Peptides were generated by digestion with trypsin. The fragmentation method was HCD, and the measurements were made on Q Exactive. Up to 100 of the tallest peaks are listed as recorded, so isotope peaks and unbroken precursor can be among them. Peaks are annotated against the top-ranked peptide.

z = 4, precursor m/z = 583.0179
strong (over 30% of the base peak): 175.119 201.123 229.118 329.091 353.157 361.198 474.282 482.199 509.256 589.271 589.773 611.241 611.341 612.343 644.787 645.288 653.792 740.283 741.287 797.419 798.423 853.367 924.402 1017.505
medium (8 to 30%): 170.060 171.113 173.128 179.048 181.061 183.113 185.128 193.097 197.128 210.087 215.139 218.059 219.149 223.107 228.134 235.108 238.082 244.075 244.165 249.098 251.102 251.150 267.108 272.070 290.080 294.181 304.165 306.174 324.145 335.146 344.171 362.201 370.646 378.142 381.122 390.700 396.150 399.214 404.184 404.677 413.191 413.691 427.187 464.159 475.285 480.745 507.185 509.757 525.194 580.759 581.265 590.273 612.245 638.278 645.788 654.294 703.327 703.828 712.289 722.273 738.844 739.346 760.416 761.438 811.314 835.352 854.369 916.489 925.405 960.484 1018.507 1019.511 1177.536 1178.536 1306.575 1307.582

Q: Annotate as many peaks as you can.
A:
| m/z | ion |
|---|---|
| 171.113 | internal AV |
| 175.119 | y1 |
| 185.128 | internal LA |
| 201.123 | internal VE-CO |
| 218.059 | internal C[Carbamidomethyl]G |
| 229.118 | internal VE |
| 249.098 | internal HE-H2O |
| 251.150 | internal HL |
| 267.108 | internal HE |
| 272.070 | internal EC[Carbamidomethyl]-H2O |
| 290.080 | internal EC[Carbamidomethyl] |
| 306.174 | y4^2 |
| 324.145 | internal WH |
| 335.146 | b3-H2O |
| 344.171 | y2-NH3 |
| 353.157 | b3 |
| 361.198 | y2 |
| 362.201 | y2 iso1 |
| 370.646 | b6^2 |
| 378.142 | internal HEE-H2O |
| 381.122 | internal C[Carbamidomethyl]GY |
| 390.700 | y5-NH3^2 |
| 396.150 | internal HEE |
| 399.214 | y5^2 |
| 427.187 | b7^2 |
| 474.282 | y3 |
| 475.285 | y3 iso1 |
| 480.745 | y6^2 |
| 482.199 | b4 |
| 509.256 | y7^2 |
| 509.757 | y7^2 iso1 |
| 525.194 | internal HEEE |
| 580.759 | y8-NH3^2 |
| 581.265 | y8-NH3^2 iso1 |
| 589.271 | y8^2 |
| 589.773 | y8^2 iso1 |
| 590.273 | y8^2 iso2 |
| 611.241 | b5 |
| 611.341 | y4 |
| 612.245 | b5 iso1 |
| 612.343 | y4 iso1 |
| 644.787 | y9-H2O^2 |
| 645.288 | y9-H2O^2 iso1 |
| 645.788 | y9-H2O^2 iso2 |
| 653.792 | y9^2 |
| 654.294 | y9^2 iso1 |
| 703.327 | y10^2 |
| 703.828 | y10^2 iso1 |
| 712.289 | a6 |
| 722.273 | b6-H2O |
| 738.844 | y11^2 |
| 739.346 | y11^2 iso1 |
| 740.283 | b6 |
| 741.287 | b6 iso1 |
| 797.419 | y5 |
| 798.423 | y5 iso1 |
| 835.352 | b7-H2O |
| 853.367 | b7 |
| 854.369 | b7 iso1 |
| 924.402 | b8 |
| 925.405 | b8 iso1 |
| 960.484 | y6 |
| 1017.505 | y7 |
| 1018.507 | y7 iso1 |
| 1019.511 | y7 iso2 |
| 1177.536 | y8 |
| 1178.536 | y8 iso1 |
| 1306.575 | y9 |
| 1307.582 | y9 iso1 |

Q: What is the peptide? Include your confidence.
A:
- SQHEEELAVEC[Carbamidomethyl]GYWHLWR - firm

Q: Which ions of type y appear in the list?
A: y1, y2, y3, y4, y5, y6, y7, y8, y9, y10 and y11.

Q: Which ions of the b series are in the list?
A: b3, b4, b5, b6, b7 and b8.